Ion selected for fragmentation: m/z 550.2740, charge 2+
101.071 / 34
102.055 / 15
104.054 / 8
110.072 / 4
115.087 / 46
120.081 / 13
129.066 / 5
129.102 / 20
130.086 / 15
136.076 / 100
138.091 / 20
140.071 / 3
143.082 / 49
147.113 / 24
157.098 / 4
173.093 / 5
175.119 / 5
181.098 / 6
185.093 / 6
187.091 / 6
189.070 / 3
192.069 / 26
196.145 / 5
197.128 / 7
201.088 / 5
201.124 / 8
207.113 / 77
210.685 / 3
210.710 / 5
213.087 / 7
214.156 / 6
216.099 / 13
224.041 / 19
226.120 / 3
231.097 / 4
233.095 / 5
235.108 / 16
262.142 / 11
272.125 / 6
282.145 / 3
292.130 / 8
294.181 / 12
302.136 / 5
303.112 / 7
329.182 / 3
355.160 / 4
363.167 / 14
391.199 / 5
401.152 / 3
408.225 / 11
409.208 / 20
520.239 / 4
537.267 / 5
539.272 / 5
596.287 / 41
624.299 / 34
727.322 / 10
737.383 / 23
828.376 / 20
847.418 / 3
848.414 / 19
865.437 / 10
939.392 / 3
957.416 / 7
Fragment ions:
  147.11 y1
  262.14 y2
  409.21 y3
  537.27 y4
  624.30 y5
  737.38 y6
  865.44 y7
  235.11 b2
  363.17 b3
  129.10 y1-H2O
  130.09 y1-NH3
  391.20 y3-H2O
  520.24 y4-NH3
  848.41 y7-NH3
  207.11 a2
  201.12 int(IS)
  216.10 int(SQ)
  292.13 int(YQ)
  329.18 int(QIS)
  101.07 imm(Q)
  120.08 imm(F)
  136.08 imm(Y)
Possible peptides:
- AYQISQFDK, high, 99%
PTMs: none
Chemical formula: C50H74N12O16
Precursor error: -1.0 ppm
From protein: Aspartyl/glutamyl-tRNA(Asn/Gln) amidotransferase subunit B (gatB, O30509)
Residues: 89-97
Species: Bacillus subtilis
Order not fixed by the main ion series: A1-Y2

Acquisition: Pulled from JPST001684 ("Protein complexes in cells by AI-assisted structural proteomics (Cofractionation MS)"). Material from Bacillus subtilis subsp. subtilis str. 168 was analysed. Conditions of this sample: strain: 168. Digestion was done with trypsin. These spectra were measured on Q Exactive.